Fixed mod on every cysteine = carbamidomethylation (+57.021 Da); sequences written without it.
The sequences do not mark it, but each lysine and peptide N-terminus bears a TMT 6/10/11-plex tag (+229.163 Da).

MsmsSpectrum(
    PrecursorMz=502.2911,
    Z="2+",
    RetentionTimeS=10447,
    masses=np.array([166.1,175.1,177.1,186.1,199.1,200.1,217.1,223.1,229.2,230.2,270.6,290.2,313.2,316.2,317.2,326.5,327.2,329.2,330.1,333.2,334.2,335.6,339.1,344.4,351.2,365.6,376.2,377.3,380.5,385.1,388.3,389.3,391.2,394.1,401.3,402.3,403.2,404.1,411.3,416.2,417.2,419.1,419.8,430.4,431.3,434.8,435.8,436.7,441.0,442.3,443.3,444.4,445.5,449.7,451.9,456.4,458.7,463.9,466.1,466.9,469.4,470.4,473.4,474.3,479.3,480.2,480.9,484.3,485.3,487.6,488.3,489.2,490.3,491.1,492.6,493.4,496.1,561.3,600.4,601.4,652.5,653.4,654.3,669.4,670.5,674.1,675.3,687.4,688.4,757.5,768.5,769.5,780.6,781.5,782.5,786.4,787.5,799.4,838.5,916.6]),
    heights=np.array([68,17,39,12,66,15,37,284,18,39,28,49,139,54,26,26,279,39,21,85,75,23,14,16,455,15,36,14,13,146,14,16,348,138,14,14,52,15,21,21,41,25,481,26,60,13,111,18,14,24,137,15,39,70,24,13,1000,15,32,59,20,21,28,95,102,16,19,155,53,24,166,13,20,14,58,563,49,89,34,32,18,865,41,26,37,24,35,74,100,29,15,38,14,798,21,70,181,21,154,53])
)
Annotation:
y1 +F 166.1
y2 +G 223.1
y3 +Q 351.2
y5 +PI 561.3
y6 +N 675.3
b1 +V 329.2
b2 +N 443.3
b4 +PI 653.4
b5 +Q 781.5
b6 +G 838.5
y3-H2O 333.2
prec-H2O++ 493.4
b2 13C 444.4
b4 13C 654.3
b5 13C 782.5
Likeliest peptide: VNPIQGF
How sure: 0.99
Formula: C44[13C]4H75N10[15N]O12 | Calculated mass: 1002.5701 Da | Precursor mass error: -2.5 ppm | Matched intensity: 40% | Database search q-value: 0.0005 | Observed mass: 1002.568 Da | Cleavage: one end was not made by the enzyme | Order not shown by the fragments: P3-I4

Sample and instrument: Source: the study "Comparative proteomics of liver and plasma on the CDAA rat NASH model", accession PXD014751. The biological material was derived from Rattus norvegicus. Conditions of this sample: strain: Han Wistar (RjHan:WI); time: 12 weeks on diet; diet: CDAA and CSAA animals mixed in one TMT plex. Proteins were cut into peptides with trypsin. Setup: Orbitrap Fusion Lumos, CID. Fragment m/z values are accurate only to about 0.5.